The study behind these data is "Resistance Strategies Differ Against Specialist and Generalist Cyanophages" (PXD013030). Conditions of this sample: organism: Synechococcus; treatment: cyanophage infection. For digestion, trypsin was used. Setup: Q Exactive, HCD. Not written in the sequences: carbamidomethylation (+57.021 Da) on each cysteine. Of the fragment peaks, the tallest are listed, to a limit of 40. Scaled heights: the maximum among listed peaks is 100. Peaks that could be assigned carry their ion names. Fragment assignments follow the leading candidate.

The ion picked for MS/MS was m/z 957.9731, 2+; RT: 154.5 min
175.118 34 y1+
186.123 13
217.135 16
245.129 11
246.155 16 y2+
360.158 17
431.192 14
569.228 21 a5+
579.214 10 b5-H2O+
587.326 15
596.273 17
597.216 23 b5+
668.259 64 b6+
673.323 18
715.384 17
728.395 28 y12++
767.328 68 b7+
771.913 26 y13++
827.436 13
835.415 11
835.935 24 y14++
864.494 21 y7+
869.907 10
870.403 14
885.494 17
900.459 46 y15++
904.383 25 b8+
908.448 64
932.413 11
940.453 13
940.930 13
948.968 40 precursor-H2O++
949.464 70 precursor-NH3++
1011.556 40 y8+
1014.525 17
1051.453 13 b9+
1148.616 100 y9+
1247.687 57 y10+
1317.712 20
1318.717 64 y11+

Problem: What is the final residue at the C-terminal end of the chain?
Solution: Arginine (R).

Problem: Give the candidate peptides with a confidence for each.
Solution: DEQSHAVHFTQYLIAR
Estimated confidence: 99%
Alternatives: none

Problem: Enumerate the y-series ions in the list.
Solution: y1, y2, y7, y8, y9, y10, y11, y12, y13, y14 and y15.

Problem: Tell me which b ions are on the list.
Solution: b5, b6, b7, b8 and b9.